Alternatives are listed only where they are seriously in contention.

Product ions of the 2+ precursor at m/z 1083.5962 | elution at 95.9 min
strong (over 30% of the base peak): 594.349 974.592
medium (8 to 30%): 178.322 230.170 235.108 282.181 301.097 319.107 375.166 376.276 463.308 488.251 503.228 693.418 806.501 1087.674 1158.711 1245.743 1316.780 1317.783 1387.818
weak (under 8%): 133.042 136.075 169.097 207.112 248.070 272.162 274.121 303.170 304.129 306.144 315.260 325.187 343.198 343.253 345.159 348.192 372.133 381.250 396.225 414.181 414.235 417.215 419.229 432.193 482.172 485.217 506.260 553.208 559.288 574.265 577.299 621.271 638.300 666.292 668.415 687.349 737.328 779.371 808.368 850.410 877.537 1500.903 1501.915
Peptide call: YAIC(cam)SALAASALPALVMSK(tmt)
Confidence in the match: 0.99
Modified residues: carbamidomethylation on C4 and a TMT 6/10/11-plex tag on K19
Elemental formula: C94[13C]4H165N22[15N]O27S2
Calculated monoisotopic mass: 2165.1791 Da
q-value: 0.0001
Protein: Large ribosomal subunit protein uL4 (RPL4, P36578)
Residues: 122-140
Order not fixed by the main ion series: Y1-A2, C4-A6
Ions assigned:
974.59 y7
594.35 y3
463.31 y2
1087.67 y8
1245.74 y10
693.42 y4
230.17 cleaved tag
1317.78 y11 isotope
1316.78 y11
1158.71 y9
1387.82 y12
376.28 y1
319.11 int C(cam)SA
806.50 y5
235.11 b2
301.10 int C(cam)SA-H2O
282.18 int ALP
432.19 int AIC(cam)S
207.11 a2
666.29 b6
136.08 Imm-Y
348.19 b3
1501.92 y13 isotope
381.25 int PALV
133.04 Imm-C(cam)
343.20 int SALA
274.12 int IC(cam)
638.30 a6
850.41 b8
169.10 int PA
1500.90 y13
272.16 int SAL
248.07 int C(cam)S
345.16 int AIC(cam)
877.54 y6
779.37 b7

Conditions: Sample origin: Homo sapiens. Proteins were subjected to digestion with trypsin. Acquired on Orbitrap Fusion Lumos with HCD.